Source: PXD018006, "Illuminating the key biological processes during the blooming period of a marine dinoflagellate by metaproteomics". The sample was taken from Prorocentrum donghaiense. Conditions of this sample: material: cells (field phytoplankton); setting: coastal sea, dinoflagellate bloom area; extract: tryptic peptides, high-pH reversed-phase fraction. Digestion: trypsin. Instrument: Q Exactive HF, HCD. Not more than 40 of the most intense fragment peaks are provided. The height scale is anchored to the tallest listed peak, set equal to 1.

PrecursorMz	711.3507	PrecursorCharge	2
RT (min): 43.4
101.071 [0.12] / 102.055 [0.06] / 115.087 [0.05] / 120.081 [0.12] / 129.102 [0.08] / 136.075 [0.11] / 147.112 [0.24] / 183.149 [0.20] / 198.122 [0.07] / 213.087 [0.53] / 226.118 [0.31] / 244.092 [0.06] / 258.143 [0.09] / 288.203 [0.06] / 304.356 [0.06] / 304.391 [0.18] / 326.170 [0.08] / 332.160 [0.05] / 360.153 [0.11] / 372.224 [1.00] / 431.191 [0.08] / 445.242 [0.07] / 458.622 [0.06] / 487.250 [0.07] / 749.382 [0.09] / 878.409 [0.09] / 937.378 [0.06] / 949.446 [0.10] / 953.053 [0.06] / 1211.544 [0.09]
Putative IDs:
1. LPDFAEYVDPQK (prob. 99%)
Modifications: none; Share of listed intensity explained: 84%; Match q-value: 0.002; Order taken from the database: L1-P2, Y7-V8, P10-Q11
Identified fragments: {"y1": 147.112, "y3": 372.224, "y4": 487.250, "y6": 749.382, "y7": 878.409, "y8": 949.446, "y10": 1211.544, "b3": 326.170, "y1-H2O": 129.102, "y2-NH3": 258.143, "a2": 183.149, "internal-PQ-CO": 198.122, "internal-PD": 213.087, "internal-PQ": 226.118, "internal-PDF": 360.153, "internal-PDFA": 431.191, "imm. Q": 101.071, "imm. E": 102.055, "imm. F": 120.081, "imm. Y": 136.075}